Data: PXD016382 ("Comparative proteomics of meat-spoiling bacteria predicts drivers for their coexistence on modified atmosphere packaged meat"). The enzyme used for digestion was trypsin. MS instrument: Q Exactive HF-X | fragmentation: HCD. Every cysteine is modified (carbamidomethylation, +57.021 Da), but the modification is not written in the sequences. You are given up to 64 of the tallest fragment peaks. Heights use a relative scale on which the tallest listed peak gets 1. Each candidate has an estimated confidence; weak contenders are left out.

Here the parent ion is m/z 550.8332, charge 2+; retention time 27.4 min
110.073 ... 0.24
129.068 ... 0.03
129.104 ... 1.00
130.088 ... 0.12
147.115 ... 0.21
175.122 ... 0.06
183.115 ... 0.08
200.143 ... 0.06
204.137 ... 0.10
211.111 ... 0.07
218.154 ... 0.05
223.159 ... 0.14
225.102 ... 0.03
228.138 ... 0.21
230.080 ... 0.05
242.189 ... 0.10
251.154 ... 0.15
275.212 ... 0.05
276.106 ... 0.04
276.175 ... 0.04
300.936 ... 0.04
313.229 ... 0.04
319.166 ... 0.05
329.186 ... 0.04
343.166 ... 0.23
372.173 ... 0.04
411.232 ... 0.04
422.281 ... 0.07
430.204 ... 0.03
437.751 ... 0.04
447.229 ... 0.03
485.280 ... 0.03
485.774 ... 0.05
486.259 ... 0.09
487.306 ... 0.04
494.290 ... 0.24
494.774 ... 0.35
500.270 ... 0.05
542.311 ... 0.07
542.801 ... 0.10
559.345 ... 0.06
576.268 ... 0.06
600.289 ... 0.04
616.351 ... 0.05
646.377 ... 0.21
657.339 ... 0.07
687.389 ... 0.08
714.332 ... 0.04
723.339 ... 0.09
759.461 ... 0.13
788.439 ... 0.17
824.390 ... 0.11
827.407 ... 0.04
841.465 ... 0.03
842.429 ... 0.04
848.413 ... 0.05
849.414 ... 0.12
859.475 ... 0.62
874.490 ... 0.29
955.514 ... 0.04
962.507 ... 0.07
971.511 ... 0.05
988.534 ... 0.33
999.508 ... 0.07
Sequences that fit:
#1 IKATAEQAIR, 0.99
Elemental formula: C47H85N15O15; Residues whose order the peaks leave open: Q7-I9
Fragment matches: y1 175.12, b2 242.19, b3 313.23, y9-H2O²⁺ 485.28, y9-NH3²⁺ 485.77, y4 487.31, y9²⁺ 494.29, y5 616.35, y6 687.39, y7 788.44, y8-H2O 841.47, y8 859.48
Apparently also in the isolation window: AGM(ox)TFEQDGK/2 at m/z 550.25, with b2 129.07, y1 147.12, y2 204.14, b3 276.11, y3 319.17, y4 447.23, y5 576.27, y6 723.34, y7 824.39